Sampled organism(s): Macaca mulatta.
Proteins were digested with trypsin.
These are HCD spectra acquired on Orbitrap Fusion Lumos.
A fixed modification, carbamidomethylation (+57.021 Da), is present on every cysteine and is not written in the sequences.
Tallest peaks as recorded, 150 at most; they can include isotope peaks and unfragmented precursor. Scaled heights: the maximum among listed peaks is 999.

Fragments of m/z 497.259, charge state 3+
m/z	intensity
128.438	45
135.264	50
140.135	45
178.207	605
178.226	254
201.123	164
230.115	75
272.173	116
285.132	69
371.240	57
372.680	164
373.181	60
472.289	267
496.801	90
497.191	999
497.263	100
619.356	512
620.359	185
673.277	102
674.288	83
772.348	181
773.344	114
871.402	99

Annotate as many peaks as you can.
201.123 (a2), 272.173 (y2), 371.240 (y3), 472.289 (y4), 497.263 (prec(3+)), 619.356 (y5), 620.359 (y5 M+1), 673.277 (b5), 772.348 (b6), 773.344 (b6 M+1)

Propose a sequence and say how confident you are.
DLFHCVVFTVPR [confident]

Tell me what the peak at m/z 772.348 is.
The ion at m/z 772.348 is b6, corresponding to the first 6 residues (DLFHCV), charge 1+.

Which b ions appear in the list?
b5 and b6.

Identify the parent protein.
PZP alpha-2-macroglobulin like (LOC100430319, A0A1D5QF45), residues 81 to 92.

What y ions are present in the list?
y2, y3, y4 and y5.